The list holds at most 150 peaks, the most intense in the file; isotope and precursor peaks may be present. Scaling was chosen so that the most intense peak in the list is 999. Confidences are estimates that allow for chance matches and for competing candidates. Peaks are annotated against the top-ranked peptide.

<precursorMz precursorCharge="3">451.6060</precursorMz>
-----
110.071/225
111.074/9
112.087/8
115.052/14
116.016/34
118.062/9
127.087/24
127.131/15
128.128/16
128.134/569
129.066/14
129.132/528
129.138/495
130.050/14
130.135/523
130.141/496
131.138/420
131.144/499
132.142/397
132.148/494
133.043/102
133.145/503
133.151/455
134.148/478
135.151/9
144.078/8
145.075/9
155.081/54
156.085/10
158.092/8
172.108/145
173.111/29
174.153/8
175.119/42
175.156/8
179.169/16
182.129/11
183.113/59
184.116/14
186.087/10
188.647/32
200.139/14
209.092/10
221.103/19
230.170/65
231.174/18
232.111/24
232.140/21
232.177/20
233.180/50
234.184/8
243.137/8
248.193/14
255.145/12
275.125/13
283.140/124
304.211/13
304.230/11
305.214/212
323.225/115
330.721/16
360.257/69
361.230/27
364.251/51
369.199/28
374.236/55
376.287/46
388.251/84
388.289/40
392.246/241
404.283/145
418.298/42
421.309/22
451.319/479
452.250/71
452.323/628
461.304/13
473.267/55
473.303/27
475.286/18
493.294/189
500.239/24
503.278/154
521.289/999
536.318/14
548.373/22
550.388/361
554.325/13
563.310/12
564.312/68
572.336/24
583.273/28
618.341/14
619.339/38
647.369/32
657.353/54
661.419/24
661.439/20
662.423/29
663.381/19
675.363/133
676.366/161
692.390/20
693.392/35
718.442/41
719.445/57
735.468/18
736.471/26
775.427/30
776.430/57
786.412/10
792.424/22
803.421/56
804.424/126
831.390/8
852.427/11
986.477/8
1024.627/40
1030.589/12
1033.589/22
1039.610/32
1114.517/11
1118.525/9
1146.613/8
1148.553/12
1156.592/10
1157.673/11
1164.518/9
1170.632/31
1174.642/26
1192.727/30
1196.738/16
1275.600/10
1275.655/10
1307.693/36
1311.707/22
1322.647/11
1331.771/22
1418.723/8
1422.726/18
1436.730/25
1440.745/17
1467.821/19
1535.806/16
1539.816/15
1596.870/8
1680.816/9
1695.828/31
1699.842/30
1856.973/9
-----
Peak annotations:
550.388,y_2
735.468,y_4
392.246,b_1
521.289,b_2
618.341,b_3
675.363,b_4
803.421,b_5
661.419,y_3-NH3
718.442,y_4-NH3
503.278,b_2-H2O
657.353,b_4-H2O
364.251,a_1
493.294,a_2
647.369,a_4
775.427,a_5
127.087,int(PG-CO)
155.081,int(PG)
158.092,int(GQ-CO)
186.087,int(GQ)
283.140,int(PGQ)
305.214,cleaved tag
127.131,reporter
128.128,reporter
128.134,reporter
129.132,reporter
129.138,reporter
130.135,reporter
130.141,reporter
131.138,reporter
131.144,reporter
132.142,reporter
132.148,reporter
133.145,reporter
133.151,reporter
134.148,reporter
135.151,reporter
156.085,int(PG) iso1
Peptide call: [TMTpro]-SEPGQVK[TMTpro] [0.90]
Modifications: a TMTpro tag on the N-terminus and a TMTpro tag on K7
Theoretical neutral mass: 1351.7957 Da
Matched intensity: 66%
Bonds covered: 5 of 6
Source protein: Aldo-keto reductase family 1 member A1 (Akr1a1, P51635)
Position in protein: 24-30
Species: Rattus norvegicus
Neutral mass: 1351.796 Da
Order taken from the database: V6-K7

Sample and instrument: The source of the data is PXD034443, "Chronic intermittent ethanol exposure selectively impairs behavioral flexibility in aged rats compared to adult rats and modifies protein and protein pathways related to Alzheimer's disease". Source species: Rattus norvegicus. The sample: material: hippocampus; time: aged (70 weeks old at start); tmt mix: ethanol gavage and water gavage rats; fraction: 23. Protein digestion was performed with trypsin. The instrument in this experiment was Q Exactive HF.